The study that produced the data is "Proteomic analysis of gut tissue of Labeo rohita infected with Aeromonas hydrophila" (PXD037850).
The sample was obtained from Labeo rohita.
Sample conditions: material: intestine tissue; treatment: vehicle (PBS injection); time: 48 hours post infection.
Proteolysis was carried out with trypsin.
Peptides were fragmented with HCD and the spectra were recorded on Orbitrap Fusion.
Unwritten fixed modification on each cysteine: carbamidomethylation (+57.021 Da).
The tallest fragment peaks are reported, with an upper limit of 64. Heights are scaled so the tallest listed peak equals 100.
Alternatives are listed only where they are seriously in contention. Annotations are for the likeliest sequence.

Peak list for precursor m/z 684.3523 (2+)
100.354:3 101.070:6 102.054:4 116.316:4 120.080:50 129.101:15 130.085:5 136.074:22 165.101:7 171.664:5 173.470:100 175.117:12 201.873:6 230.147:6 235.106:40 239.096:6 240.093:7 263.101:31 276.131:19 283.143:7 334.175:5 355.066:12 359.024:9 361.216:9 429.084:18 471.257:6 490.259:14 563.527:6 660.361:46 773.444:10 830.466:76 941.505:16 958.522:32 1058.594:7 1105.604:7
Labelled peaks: 101.070 [Q immonium], 102.054 [E immonium], 120.080 [F immonium], 175.117 [y1], 235.106 [a2], 263.101 [b2], 276.131 [int. FQ], 361.216 [y3], 471.257 [y9-17(2+)], 490.259 [y4], 660.361 [y6], 773.444 [y7], 830.466 [y8], 941.505 [y9-17], 958.522 [y9]
Suggested sequence: DFFQGLGIESVR - firm, 99%
Molecular formula: C62H94N16O19
Calculated monoisotopic mass: 1366.6881 Da
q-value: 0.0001
Precursor neutral mass: 1366.690 Da
Residues the ladder does not order: D1-F2, G7-I8, S10-V11